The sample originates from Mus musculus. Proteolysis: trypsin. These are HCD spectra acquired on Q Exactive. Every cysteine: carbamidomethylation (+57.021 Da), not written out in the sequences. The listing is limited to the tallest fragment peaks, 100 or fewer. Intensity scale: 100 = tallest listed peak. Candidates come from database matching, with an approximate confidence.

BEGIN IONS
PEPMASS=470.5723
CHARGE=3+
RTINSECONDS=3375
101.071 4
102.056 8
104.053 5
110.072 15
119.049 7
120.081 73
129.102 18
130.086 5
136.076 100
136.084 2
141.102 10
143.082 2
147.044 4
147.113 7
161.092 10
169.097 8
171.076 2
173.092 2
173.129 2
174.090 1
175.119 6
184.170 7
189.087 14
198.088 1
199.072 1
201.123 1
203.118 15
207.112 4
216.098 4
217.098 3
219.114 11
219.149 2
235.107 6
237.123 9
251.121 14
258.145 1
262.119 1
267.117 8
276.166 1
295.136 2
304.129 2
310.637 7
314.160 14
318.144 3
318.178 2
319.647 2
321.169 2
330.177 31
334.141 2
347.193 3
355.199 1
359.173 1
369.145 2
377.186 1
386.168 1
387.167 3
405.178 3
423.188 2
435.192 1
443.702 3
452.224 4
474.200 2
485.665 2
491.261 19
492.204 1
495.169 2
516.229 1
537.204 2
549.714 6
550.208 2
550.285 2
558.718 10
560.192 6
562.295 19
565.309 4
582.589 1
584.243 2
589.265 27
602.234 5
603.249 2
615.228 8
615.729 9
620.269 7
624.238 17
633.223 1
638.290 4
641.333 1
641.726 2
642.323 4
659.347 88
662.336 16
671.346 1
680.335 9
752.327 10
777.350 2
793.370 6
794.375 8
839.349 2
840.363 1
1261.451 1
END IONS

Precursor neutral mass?
Using (m/z − 1.00728) × 3, the mass is 1408.695 Da.

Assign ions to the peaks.
175.119 = y1, 276.166 = y2, 491.261 = y4, 562.295 = y5, 659.347 = y6, 330.177 = y6++, 235.107 = b2, 423.188 = b4, 641.333 = y6-H2O, 642.323 = y6-NH3, 321.169 = y6-H2O++, 217.098 = b2-H2O, 318.144 = b3-H2O, 405.178 = b4-H2O, 620.269 = b6-H2O, 207.112 = a2, 101.071 = imm. Q, 120.081 = imm. F

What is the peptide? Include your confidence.
FSTSQSLPASQTR, firm

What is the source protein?
Murinoglobulin-1 (Mug1, P28665), residues 564 to 576.

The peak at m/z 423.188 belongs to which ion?
The peak at m/z 423.188 is b4: the first 4 residues (FSTS), charge 1+.